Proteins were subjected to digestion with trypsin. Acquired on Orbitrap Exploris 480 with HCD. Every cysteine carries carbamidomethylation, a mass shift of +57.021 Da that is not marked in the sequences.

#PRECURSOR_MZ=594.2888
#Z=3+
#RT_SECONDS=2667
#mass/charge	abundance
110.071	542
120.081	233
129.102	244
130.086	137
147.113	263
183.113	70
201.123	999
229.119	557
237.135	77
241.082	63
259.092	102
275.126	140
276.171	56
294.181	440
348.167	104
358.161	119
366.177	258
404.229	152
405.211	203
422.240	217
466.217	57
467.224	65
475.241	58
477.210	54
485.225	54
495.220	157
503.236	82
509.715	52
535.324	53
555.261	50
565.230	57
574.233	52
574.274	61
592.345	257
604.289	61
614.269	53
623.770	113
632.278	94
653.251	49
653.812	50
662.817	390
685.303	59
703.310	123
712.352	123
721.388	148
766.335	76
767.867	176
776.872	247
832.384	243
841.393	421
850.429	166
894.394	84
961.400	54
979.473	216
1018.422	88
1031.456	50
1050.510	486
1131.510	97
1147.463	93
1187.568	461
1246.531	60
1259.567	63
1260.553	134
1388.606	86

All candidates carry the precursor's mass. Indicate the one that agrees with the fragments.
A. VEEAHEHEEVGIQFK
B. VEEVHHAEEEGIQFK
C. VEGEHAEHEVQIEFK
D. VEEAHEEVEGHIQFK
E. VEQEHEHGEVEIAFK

VEEVHHAEEEGIQFK, choice B. Ion matches (b and y): 13 for A, 20 for B, 7 for C, 11 for D and 6 for E.

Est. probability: 99%
Peak assignments: 110.071 = H immonium, 120.081 = F immonium, 129.102 = y(1)-H2O, 130.086 = y(1)-NH3, 147.113 = y(1), 201.123 = a(2), 229.119 = b(2), 237.135 = internal-VH, 241.082 = internal-EE-H2O, 259.092 = internal-EE, 275.126 = internal-HH, 276.171 = y(2)-H2O, 294.181 = y(2), 358.161 = b(3), 366.177 = b(6)(2+), 404.229 = y(3)-H2O, 405.211 = y(3)-NH3, 422.240 = y(3), 466.217 = b(8)(2+), 495.220 = internal-EEVH, 503.236 = internal-EVHH, 535.324 = y(4), 592.345 = y(5), 623.770 = b(11)(2+), 653.812 = y(11)-H2O(2+), 662.817 = y(11)(2+), 712.352 = y(12)(2+), 721.388 = y(6), 767.867 = y(13)-H2O(2+), 776.872 = y(13)(2+), 832.384 = y(14)-H2O(2+), 841.393 = y(14)(2+), 850.429 = y(7), 979.473 = y(8), 1050.510 = y(9), 1187.568 = y(10), 1246.531 = b(11)